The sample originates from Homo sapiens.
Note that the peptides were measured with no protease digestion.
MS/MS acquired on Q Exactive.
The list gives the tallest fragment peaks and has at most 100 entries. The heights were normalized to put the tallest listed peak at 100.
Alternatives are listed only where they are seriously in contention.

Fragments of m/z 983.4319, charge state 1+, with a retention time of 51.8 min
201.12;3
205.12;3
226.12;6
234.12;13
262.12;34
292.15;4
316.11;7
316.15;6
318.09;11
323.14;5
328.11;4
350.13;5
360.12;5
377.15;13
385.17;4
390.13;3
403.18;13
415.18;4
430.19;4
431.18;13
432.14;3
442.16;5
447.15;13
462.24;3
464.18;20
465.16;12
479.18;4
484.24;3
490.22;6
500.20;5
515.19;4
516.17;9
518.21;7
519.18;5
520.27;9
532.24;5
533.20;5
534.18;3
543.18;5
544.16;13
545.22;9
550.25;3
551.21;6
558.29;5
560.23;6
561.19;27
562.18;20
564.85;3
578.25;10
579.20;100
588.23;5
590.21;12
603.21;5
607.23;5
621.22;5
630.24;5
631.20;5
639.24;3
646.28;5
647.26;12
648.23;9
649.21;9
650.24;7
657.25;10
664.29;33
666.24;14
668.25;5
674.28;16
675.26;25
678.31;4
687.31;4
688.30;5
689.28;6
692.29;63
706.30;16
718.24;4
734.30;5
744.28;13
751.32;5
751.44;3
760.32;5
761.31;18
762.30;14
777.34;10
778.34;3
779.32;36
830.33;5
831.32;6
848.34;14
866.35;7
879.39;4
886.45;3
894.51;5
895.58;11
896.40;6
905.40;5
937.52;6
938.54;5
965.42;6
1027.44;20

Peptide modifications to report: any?
No modification to report.

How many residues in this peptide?
9 residues long.

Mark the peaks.
205.12 y2 +SV
292.15 y3 +S
262.12 b2 +NF
377.15 b3 +D
464.18 b4 +S
579.20 b5 +D
692.29 b6 +I
779.32 b7 +S
866.35 b8 +S
447.15 b4-NH3
561.19 b5-H2O
562.18 b5-NH3
674.28 b6-H2O
675.26 b6-NH3
761.31 b7-H2O
762.30 b7-NH3
848.34 b8-H2O
234.12 a2
551.21 a5
664.29 a6
965.42 parent-H2O
201.12 int IS
316.15 int SDI
318.09 int DSD
350.13 int FDS
403.18 int SDIS
431.18 int DSDI
465.16 int FDSD

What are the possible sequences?
NFDSDISSV (almost certain, 99%)

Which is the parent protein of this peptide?
E3 ubiquitin-protein transferase RMND5A (RMND5A, Q9H871), residues 96 to 104.

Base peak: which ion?
The m/z 579.20 peak is b5, meaning the first 5 residues (NFDSD), charge 1+.